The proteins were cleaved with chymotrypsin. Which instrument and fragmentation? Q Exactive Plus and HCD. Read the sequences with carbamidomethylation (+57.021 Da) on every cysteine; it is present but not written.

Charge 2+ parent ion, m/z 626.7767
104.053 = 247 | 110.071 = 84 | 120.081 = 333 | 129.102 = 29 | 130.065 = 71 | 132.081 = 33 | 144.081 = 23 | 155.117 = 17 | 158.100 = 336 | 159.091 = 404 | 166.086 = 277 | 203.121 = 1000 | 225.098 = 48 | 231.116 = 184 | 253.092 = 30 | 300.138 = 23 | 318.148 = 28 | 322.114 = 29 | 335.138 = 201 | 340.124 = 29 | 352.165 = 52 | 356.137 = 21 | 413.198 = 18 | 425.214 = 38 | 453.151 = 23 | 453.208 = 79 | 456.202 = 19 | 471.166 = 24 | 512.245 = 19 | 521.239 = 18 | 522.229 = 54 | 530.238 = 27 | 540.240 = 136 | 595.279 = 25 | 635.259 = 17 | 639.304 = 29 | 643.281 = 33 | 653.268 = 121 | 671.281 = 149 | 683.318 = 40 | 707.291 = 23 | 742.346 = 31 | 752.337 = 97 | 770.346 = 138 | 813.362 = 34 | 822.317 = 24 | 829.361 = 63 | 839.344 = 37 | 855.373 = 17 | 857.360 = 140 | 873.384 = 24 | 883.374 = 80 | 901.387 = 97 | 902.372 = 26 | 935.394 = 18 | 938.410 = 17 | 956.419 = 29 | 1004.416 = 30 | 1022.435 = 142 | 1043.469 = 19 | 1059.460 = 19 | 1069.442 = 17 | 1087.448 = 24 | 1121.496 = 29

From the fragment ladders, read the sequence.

The precursor at m/z 626.7767, charge 2+, has a neutral mass of 1251.539 Da.

Reading from the C-terminal end, the y series starts at water plus a proton (19.018):
y1 166.086: +147.068 = F
y2 352.165: +186.079 = W
y 707.291: +355.126 = residues left unassigned
y 822.317: +115.026 = D
y 935.394: +113.077 = L/I
y 1022.435: +87.041 = S
y 1121.496: +99.061 = V
Gap between the last y ion and the whole peptide (MH+): 131.05 = M

b ladder as read from the N-terminus, with a proton (1.007) as the base:
b2 231.116: +230.109 = a gap consistent with E + T, or M + V
b3 318.148: +87.032 = S
b 683.318: +365.170 = residues left unassigned
b 770.346: +87.028 = S
b 901.387: +131.041 = M
(MH+ - H2O) less the final b ion: 333.15 = a gap consistent with F + W

From b 683.318, y 707.291 and the neutral mass: 137.06 = H

The assignment is MVSLDHSMWF, and calculation gives its mass as 1251.542 Da. Telling L from I takes more than these masses.

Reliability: 99%
Ion assignments: {"y1": 166.086, "y2": 352.165, "y5": 707.291, "y6": 822.317, "y7": 935.394, "y8": 1022.435, "y9": 1121.496, "b2": 231.116, "b3": 318.148, "b6": 683.318, "b7": 770.346, "b8": 901.387, "y8-18": 1004.416, "b3-18": 300.138, "b7-18": 752.337, "b8-18": 883.374, "b9-18": 1069.442, "a2": 203.121, "internal-HS": 225.098, "internal-DH": 253.092, "internal-DHS-18": 322.114, "internal-DHS": 340.124, "internal-HSM": 356.137, "internal-SLDH": 453.208, "internal-DHSM": 471.166, "M immonium": 104.053, "H immonium": 110.071, "F immonium": 120.081, "W immonium": 159.091}